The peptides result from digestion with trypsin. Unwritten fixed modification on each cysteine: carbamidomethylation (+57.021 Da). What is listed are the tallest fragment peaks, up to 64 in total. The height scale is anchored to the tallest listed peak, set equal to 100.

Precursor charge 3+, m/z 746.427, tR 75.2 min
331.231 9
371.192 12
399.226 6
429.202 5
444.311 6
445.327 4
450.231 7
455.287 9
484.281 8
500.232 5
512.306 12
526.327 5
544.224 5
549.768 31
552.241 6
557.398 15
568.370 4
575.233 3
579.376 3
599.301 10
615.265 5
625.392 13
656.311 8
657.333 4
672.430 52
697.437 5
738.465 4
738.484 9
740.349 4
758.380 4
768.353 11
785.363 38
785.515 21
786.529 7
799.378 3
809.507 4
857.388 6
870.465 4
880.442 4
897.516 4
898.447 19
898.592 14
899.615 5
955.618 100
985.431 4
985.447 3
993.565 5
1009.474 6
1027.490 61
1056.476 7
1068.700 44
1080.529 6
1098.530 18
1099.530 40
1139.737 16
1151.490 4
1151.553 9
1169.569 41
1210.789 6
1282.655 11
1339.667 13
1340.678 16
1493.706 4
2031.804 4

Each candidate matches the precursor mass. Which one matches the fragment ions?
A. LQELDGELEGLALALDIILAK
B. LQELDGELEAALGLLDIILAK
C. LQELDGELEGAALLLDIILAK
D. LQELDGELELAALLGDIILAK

Answer B: LQELDGELEAALGLLDIILAK. Matched ions (b and y): 12 for A, 20 for B, 14 for C and 13 for D.

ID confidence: firm
Fragment annotation: 331.23 y_3; 371.19 b_3; 399.23 int GLLD; 444.31 y_4; 455.29 int LLDI; 484.28 b_4; 557.40 y_5; 599.30 b_5; 672.43 y_6; 768.35 b_7-NH3; 785.36 b_7; 785.52 y_7; 880.44 b_8-H2O; 898.45 b_8; 898.59 y_8; 955.62 y_9; 1009.47 b_9-H2O; 1027.49 b_9; 1068.70 y_10; 1080.53 b_10-H2O; 1098.53 b_10; 1139.74 y_11; 1151.55 b_11-H2O; 1169.57 b_11; 1210.79 y_12; 1282.66 b_12; 1339.67 b_13; 1340.68 b_13 isotope